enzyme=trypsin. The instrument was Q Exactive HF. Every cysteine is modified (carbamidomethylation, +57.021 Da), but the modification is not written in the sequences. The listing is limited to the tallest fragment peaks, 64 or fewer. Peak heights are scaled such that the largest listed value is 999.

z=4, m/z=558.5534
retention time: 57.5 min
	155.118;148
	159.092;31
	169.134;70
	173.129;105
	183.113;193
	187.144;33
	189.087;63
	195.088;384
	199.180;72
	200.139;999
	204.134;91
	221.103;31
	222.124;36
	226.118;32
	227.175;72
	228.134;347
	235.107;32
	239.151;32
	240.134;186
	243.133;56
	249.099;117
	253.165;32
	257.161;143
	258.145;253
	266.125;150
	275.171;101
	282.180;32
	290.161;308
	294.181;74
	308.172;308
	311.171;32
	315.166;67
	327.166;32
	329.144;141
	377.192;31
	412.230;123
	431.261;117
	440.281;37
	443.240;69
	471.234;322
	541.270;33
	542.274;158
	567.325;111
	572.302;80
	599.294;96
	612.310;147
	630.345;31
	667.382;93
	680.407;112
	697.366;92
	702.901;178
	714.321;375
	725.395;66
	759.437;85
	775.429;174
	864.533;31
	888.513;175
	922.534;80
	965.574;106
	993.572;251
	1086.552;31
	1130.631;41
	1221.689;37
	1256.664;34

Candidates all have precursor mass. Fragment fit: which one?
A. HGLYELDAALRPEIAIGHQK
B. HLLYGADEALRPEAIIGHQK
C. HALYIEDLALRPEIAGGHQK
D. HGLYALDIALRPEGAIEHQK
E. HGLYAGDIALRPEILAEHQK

Result: E, HGLYAGDIALRPEILAEHQK. Matched b and y fragment ions: 6 for A, 3 for B, 3 for C, 8 for D and 15 for E.

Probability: 0.99
Fragment assignments:
195.088,b2
257.161,y2-H2O
258.145,y2-NH3
275.171,y2
290.161,b3-H2O
308.172,b3
412.230,y3
443.240,a4
471.234,b4
541.270,y4
542.274,b5
599.294,b6
612.310,y5
667.382,y11^2
697.366,b13^2
702.901,y12^2
714.321,b7
725.395,y6
759.437,y13^2